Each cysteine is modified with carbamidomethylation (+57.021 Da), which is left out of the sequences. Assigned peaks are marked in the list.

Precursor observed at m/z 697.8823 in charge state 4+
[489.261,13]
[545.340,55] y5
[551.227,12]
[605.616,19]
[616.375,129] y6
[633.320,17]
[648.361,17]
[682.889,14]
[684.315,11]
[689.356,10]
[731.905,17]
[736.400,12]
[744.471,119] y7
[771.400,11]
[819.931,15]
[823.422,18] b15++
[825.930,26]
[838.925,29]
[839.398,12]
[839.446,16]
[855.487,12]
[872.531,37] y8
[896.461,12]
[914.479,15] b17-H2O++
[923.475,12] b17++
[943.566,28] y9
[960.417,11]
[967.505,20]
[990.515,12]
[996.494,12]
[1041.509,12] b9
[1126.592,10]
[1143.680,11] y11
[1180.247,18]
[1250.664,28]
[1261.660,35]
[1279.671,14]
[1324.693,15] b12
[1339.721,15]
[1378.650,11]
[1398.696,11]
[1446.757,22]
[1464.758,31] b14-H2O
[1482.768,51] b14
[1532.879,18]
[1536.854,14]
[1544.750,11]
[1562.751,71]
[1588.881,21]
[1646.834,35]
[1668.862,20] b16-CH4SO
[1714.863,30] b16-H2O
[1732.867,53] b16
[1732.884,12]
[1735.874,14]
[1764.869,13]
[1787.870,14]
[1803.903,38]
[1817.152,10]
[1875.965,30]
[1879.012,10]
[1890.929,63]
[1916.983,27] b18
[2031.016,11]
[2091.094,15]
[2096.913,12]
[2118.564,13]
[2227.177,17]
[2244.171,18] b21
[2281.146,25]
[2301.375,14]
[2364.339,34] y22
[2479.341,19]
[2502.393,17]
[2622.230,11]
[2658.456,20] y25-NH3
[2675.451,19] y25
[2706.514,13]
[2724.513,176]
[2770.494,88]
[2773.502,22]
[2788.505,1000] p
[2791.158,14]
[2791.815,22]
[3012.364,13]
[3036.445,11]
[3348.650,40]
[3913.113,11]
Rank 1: (+42.01)-ASSHTVLM(+15.99)RLVASAYSIAQKAGTIVR
Certainty: probable
Close rivals: none close
Mods: acetylation on the N-terminus and oxidation on M8; Chemical formula: C121H206N36O37S; Calculated monoisotopic mass: 2787.5065 Da; Mass error: -2.3 ppm; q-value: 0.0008

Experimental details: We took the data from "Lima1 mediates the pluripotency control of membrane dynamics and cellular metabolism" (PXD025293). Sampled organism(s): Mus musculus. Sample details: treatment: proximity-dependent biotinylation of Lima1 interactors; extract: anti-biotin antibody enrichment of biotinylated peptides. Enzymatic digestion was performed using trypsin. Tandem mass spectra were obtained on timsTOF Pro. Charge deconvolution was applied to those fragments whose charge was readable.